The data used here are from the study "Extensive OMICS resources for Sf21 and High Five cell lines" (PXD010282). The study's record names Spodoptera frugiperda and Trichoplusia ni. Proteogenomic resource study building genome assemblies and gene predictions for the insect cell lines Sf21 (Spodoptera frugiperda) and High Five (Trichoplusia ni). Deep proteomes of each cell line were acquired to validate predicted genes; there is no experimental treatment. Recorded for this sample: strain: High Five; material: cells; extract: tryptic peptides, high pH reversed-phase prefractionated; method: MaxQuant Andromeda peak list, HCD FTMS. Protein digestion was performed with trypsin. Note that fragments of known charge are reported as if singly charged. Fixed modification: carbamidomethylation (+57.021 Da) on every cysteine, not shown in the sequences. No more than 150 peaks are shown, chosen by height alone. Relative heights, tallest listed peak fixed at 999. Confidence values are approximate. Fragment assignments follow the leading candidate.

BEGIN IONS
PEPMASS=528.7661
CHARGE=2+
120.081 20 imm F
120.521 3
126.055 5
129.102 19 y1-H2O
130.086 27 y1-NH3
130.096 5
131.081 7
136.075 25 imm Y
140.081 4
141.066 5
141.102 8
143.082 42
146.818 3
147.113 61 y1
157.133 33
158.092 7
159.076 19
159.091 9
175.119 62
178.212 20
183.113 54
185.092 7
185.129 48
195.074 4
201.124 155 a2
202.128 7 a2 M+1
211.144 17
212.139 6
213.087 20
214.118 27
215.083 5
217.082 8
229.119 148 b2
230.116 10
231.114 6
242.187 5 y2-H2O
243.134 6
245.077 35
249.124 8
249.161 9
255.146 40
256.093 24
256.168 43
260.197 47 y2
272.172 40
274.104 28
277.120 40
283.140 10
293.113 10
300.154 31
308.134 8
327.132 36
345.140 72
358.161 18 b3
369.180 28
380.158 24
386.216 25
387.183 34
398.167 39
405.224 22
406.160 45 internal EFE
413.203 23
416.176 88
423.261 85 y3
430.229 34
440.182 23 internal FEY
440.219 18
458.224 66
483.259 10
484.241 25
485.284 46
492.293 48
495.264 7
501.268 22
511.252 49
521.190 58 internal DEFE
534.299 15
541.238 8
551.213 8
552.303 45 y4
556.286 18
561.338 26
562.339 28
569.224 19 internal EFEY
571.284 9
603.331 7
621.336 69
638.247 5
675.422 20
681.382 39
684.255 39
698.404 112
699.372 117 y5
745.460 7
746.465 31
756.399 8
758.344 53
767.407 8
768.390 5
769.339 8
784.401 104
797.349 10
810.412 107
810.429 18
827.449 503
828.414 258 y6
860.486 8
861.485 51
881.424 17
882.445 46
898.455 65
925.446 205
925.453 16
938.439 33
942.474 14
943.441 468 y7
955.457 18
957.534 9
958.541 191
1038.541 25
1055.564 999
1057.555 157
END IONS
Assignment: LDEFEYIK
Reliability: firm, 99%
Modified residues: none
Precursor mass error: +0.1 ppm
Bond coverage: 7 of 7